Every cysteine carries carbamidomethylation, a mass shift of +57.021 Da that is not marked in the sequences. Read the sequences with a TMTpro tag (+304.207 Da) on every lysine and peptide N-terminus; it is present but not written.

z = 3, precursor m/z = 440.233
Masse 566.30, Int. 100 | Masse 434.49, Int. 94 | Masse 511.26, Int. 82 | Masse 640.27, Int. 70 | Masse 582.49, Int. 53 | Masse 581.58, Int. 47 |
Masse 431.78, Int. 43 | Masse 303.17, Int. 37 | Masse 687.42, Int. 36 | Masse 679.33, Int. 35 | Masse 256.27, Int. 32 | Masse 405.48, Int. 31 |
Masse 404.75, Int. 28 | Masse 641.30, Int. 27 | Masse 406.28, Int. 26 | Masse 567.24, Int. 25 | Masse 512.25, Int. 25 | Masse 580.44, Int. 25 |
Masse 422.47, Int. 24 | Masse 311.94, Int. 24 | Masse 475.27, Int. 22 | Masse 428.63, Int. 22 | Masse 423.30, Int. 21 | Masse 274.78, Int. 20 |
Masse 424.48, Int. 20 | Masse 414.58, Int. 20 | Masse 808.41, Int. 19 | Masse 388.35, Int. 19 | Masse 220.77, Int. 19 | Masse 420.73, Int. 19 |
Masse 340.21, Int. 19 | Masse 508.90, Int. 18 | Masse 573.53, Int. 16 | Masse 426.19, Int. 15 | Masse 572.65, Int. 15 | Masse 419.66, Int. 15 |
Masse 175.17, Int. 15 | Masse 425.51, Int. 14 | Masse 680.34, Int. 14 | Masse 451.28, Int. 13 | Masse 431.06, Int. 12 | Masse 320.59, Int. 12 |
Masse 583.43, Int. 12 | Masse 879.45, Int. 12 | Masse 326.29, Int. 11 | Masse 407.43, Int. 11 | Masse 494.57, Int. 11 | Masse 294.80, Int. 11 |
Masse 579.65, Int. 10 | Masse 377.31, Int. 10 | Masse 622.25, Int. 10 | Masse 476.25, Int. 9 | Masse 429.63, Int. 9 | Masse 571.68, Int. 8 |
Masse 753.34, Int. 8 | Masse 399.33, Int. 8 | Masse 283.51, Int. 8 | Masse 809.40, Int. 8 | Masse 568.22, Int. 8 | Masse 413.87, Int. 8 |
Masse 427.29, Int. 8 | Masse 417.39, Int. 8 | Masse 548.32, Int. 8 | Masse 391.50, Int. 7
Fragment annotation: 175.17 [y1], 220.77 [y3++], 256.27 [y4++], 303.17 [y2], 320.59 [y5++], 377.31 [y6++], 404.75 [b4++], 434.49 [precursor-H2O+++], 508.90 [b6++], 511.26 [y4], 512.25 [y4 13C], 548.32 [b2-H2O], 566.30 [b2], 567.24 [b2 13C], 640.27 [y5], 641.30 [y5 13C], 679.33 [b3], 680.34 [b3 13C], 753.34 [y6], 808.41 [b4], 809.40 [b4 13C], 879.45 [b5]
Leading candidate: TCIEAHQR, probability 99%
Modifications: only the fixed ones
Molecular formula: C48[13C]7H92N16[15N]2O17S
Theoretical neutral mass: 1317.6784 Da
Bonds covered: 6 of 7
Source protein: E3 ubiquitin-protein ligase TRIM33 (TRIM33, Q9UPN9)
Residues: 240-247
Organism: Homo sapiens
Neutral mass: 1317.677 Da
Residues whose order the peaks leave open: T1-C2

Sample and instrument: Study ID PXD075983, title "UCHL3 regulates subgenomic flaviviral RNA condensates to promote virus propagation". The sample is from Homo sapiens. The sample: strain: HEK293; material: streptavidin pulldown of cell lysate; extract: biotinylated proteins (BASU proximity labelling, streptavidin enrichment); mixed conditions: ZIKV sfRNA-BoxB or control RNA motif, Zika virus or mock infection. Peptides were generated by digestion with trypsin. Which instrument and fragmentation? Q Exactive HF and CID. Fragment m/z values are accurate only to about 0.5.